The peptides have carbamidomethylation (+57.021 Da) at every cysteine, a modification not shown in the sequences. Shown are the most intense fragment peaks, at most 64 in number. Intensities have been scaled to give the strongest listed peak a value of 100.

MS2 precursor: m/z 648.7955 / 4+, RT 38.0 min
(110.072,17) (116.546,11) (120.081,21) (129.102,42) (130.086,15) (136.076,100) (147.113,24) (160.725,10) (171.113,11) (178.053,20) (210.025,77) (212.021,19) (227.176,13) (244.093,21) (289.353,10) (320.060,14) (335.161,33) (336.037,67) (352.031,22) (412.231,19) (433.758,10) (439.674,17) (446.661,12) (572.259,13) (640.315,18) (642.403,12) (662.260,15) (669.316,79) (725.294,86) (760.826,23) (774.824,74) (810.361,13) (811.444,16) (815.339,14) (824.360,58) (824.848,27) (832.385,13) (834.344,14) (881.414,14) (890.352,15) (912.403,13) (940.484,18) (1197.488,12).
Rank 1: RDETCLDYSGHDVVLYPCHGAK
Match confidence: 0.99
Calculated monoisotopic mass: 2591.1533 Da
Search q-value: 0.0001
Precursor neutral mass: 2591.153 Da
Order not shown by the fragments: R1-C5, L6-G10, H11-D12, H19-A21
Labelled peaks:
147.113 y1
412.231 y4
572.259 y5
669.316 y6
335.161 y6 2+
832.385 y7
662.260 b5
1197.488 b10
725.294 b12 2+
774.824 b13 2+
824.360 b14 2+
129.102 y1-H2O
130.086 y1-NH3
110.072 imm(H)
136.076 imm(Y)

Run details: Proteolytic enzyme: trypsin. Fragmentation was carried out by HCD, with Q Exactive as the instrument.